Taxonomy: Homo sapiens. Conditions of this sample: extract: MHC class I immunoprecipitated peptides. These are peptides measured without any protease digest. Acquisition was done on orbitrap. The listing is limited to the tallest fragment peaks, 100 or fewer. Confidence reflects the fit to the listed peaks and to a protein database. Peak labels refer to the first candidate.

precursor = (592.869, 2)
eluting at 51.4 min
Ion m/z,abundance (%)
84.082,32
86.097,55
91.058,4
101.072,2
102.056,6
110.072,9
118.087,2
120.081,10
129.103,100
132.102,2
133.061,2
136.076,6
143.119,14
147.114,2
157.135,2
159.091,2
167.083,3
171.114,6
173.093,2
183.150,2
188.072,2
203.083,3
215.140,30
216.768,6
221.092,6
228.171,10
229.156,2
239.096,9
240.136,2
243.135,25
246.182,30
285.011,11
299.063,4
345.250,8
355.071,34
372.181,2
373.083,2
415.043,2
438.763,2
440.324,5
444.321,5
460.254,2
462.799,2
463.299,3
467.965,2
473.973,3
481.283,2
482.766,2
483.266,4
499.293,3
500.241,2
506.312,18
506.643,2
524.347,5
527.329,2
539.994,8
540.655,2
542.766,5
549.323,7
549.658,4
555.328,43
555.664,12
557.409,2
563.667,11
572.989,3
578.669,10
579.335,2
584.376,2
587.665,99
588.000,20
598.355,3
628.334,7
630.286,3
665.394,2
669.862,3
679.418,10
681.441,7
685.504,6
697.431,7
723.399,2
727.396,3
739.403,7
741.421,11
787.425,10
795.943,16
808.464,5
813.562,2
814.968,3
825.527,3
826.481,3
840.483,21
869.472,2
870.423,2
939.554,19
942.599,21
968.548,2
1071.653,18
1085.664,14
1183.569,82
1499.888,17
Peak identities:
84.082	immonium K-NH3
86.097	immonium L/I
101.072	immonium Q
102.056	immonium E
118.087	y1
215.140	a2
228.171	y2-H2O
229.156	y2-NH3
243.135	b2
246.182	y2
345.250	y3
372.181	b3
440.324	int KIVV
444.321	y4
462.799	y8-H2O^2+
463.299	y8-NH3^2+
499.293	int EQKI
500.241	b4
527.329	y9-H2O^2+
557.409	y5
628.334	b5
685.504	y6
723.399	b6-H2O
741.421	b6
813.562	y7
840.483	b7
939.554	b8
942.599	y8
1071.653	y9
Match: IEEQKIVVKV
Assignment confidence: very strong, 99%
Modified residues: none | Elemental formula: C54H97N13O16 | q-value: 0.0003 | Source protein: Large ribosomal subunit protein eL34 (RPL34, P49207) | Residues: 97-106 | Species: Homo sapiens | Neutral mass: 1183.723 Da | Stretches of unproven order: none